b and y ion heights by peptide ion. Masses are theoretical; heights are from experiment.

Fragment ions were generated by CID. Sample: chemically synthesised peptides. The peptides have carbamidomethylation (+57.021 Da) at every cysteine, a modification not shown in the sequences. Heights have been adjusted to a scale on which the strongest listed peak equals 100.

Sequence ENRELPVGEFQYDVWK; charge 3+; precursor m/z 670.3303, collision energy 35
333.192	19	y2
370.190	5	b6(2+)
400.194	3	b3
419.708	15	y6(2+)
432.261	9	y3
448.235	7	b8(2+)
493.243	50	y7(2+)
512.757	49	b9(2+)
529.237	6	b4
547.287	28	y4
557.764	12	y8(2+)
586.291	82	b10(2+)
635.809	9	y10(2+)
642.321	63	b5
650.320	75	b11(2+)
684.335	52	y11(2+)
710.351	70	y5
731.852	15	b12(2+)
740.877	9	y12(2+)
789.365	17	b13(2+)
805.398	4	y13(2+)
838.442	100	b7
883.449	4	y14(2+)
895.463	10	b8
931.939	46	b15(2+)
940.471	3	y15(2+)
985.478	31	y7
1024.506	25	b9
1114.520	7	y8
1171.542	24	y9
1270.610	1	y10
1367.663	2	y11

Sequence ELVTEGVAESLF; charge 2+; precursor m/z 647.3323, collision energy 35
243.134	7	b2
279.170	7	y2
342.202	7	b3
366.202	18	y3
443.250	8	b4
495.245	8	y4
566.282	95	y5
572.293	17	b5
629.314	100	b6
665.350	3	y6
722.372	17	y7
728.383	92	b7
799.420	11	b8
851.415	8	y8
928.462	38	b9
952.462	17	y9
1015.494	13	b10
1128.578	33	b11

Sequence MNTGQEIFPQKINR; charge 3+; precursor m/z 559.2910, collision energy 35
201.627	2	y3(2+)
246.091	15	b2
329.703	2	y5(2+)
347.138	4	b3
378.230	10	y6(2+)
402.246	2	y3
451.764	20	y7(2+)
508.306	13	y8(2+)
530.341	2	y4
532.218	2	b5
572.827	15	y9(2+)
636.857	9	y10(2+)
637.814	2	b11(2+)
661.261	1	b6
665.367	45	y11(2+)
715.891	100	y12(2+)
755.452	6	y6
772.913	53	y13(2+)
774.345	16	b7
902.521	1	y7

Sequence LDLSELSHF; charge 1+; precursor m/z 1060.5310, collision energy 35
303.145	2	y2
342.202	1	b3
390.177	10	y3
429.234	1	b4
503.261	7	y4
558.277	4	b5
632.304	5	y5
671.361	3	b6
719.336	7	y6
758.393	3	b7
832.420	62	y7
895.452	100	b8
947.447	2	y8

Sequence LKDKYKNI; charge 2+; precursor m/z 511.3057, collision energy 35
242.186	15	b2
243.158	2	b4(2+)
246.145	9	y2
357.213	11	b3
374.240	6	y3
388.737	11	b6(2+)
390.716	2	y6(2+)
445.758	28	b7(2+)
454.764	100	y7(2+)
485.308	18	b4
537.303	10	y4
648.372	8	b5
665.398	15	y5
776.466	22	b6
780.425	72	y6
890.509	1	b7
908.520	7	y7

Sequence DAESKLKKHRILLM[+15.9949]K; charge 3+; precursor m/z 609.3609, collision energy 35
187.071	14	b2
294.148	7	y2
316.114	14	b3
403.146	7	b4
407.232	7	y3
463.784	36	y7(2+)
520.316	43	y4
527.831	36	y8(2+)
531.241	14	b5
591.879	43	y9(2+)
597.341	57	b10(2+)
633.400	14	y5
644.325	21	b6
648.421	36	y10(2+)
653.883	14	b11(2+)
710.425	29	b12(2+)
712.468	21	y11(2+)
755.984	79	y12(2+)
766.967	71	b13(2+)
772.420	14	b7
789.502	36	y6
820.506	64	y13(2+)
840.485	100	b14(2+)
900.515	14	b8
926.560	14	y7

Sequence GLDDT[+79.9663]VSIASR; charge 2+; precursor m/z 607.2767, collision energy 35
175.119	1	y1
262.151	11	y2
267.156	1	y5(2+)
286.140	2	b3
316.690	2	y6(2+)
333.188	35	y3
401.167	5	b4
407.197	77	y7(2+)
446.272	29	y4
464.710	5	y8(2+)
522.224	45	y9(2+)
533.304	100	y5
578.766	30	y10(2+)
582.181	5	b5
632.373	8	y6
681.249	4	b6
768.281	5	b7
813.387	4	y7
881.365	5	b8
928.414	5	y8
952.402	3	b9
1039.434	3	b10
1043.441	6	y9

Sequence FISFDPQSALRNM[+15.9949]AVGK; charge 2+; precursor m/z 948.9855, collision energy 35
348.192	3	b3
374.240	6	y4
610.287	24	b5
635.318	12	y6
644.346	100	y12(2+)
688.852	3	b12(2+)
701.859	6	y13(2+)
775.393	6	y14(2+)
791.419	9	y7
797.888	6	b14(2+)
818.909	35	y15(2+)
835.398	6	b7
847.422	12	b15(2+)
875.451	15	y16(2+)
904.503	21	y8
922.430	12	b8
975.540	6	y9
1062.572	9	y10
1106.552	6	b10
1262.653	9	b11
1287.684	71	y12
1376.696	3	b12
1402.711	6	y13
1523.731	6	b13
1594.768	6	b14
1693.837	9	b15
1750.858	3	b16